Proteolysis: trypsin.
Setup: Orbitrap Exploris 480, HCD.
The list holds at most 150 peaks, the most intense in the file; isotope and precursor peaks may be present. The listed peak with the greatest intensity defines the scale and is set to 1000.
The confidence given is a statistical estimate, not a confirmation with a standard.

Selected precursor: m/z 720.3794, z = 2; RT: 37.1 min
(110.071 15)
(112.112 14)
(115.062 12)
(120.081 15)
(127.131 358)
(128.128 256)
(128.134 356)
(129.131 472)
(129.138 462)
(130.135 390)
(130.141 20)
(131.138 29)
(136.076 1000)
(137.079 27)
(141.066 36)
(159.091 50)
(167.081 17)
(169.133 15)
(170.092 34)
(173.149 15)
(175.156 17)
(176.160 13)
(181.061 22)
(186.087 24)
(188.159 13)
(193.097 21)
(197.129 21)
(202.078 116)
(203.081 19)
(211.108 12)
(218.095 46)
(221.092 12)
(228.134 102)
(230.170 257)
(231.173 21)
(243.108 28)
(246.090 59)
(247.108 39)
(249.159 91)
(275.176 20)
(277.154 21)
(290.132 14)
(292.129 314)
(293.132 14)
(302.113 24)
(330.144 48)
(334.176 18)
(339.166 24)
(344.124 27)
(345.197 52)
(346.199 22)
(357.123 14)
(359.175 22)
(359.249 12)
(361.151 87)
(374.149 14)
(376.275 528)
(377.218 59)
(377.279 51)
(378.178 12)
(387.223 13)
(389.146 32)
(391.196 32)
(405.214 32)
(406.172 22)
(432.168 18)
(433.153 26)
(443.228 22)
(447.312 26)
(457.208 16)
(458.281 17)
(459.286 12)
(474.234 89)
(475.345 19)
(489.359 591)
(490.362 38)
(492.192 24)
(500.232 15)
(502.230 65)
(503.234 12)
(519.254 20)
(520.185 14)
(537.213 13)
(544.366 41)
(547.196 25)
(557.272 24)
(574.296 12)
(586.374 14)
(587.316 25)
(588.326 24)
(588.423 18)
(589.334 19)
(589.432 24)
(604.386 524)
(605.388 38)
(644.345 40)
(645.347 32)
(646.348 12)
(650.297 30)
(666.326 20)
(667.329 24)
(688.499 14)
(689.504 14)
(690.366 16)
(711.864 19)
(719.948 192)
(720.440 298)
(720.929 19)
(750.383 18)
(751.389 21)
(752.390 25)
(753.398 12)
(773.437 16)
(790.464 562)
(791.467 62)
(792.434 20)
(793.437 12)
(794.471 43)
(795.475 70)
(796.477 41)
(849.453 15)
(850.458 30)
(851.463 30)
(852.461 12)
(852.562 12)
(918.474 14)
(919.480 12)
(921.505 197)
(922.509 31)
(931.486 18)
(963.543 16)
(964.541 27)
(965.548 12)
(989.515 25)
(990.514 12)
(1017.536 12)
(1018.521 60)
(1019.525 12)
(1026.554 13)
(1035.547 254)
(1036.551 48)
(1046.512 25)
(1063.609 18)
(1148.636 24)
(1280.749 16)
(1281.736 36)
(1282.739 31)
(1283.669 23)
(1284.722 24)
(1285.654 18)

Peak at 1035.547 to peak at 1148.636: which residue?
A residue mass of 113.084, that of leucine or isoleucine (L/I), matches the observed gap of 113.089.

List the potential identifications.
  AGYINMWDIK[+229.1629] | near certain, 99%

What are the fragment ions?
376.275 (y1) | 489.359 (y2) | 604.386 (y3) | 790.464 (y4) | 921.505 (y5) | 1035.547 (y6) | 1148.636 (y7) | 292.129 (b3) | 405.214 (b4) | 519.254 (b5) | 650.297 (b6) | 359.249 (y1-NH3) | 586.374 (y3-H2O) | 773.437 (y4-NH3) | 1017.536 (y6-H2O) | 1018.521 (y6-NH3) | 502.230 (b5-NH3) | 377.218 (a4) | 711.864 (precursor-NH3 2+) | 193.097 (internal GY-CO) | 218.095 (internal NM-CO) | 221.092 (internal GY) | 228.134 (internal IN) | 246.090 (internal NM) | 249.159 (internal YI-CO) | 277.154 (internal YI) | 302.113 (internal WD) | 334.176 (internal GYI) | 359.175 (internal INM) | 391.196 (internal YIN) | 432.168 (internal NMW) | 433.153 (internal MWD) | 547.196 (internal NMWD) | 136.076 (Imm-Y) | 159.091 (Imm-W) | 230.170 (cleaved tag) | 127.131 (reporter) | 128.128 (reporter) | 128.134 (reporter) | 129.131 (reporter) | 129.138 (reporter) | 130.135 (reporter) | 130.141 (reporter) | 131.138 (reporter) | 137.079 (Imm-Y M+1) | 231.173 (cleaved tag M+1) | 293.132 (b3 M+1) | 377.279 (y1 M+1) | 490.362 (y2 M+1) | 503.234 (b5-NH3 M+1) | 605.388 (y3 M+1) | 791.467 (y4 M+1) | 922.509 (y5 M+1) | 1019.525 (y6-NH3 M+1) | 1036.551 (y6 M+1)

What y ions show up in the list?
y1, y2, y3, y4, y5, y6 and y7.

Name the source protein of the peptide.
DUF4421 domain-containing protein (EU348_14185, A0A411DPH8, Chryseobacterium indologenes), residues 261 to 270; it is shared, with other genes numbering 5.

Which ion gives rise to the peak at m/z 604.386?
m/z 604.386 is identified as y3, representing the last 3 residues (DIK), charge 1+.

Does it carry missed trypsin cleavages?
Missed cleavages: none.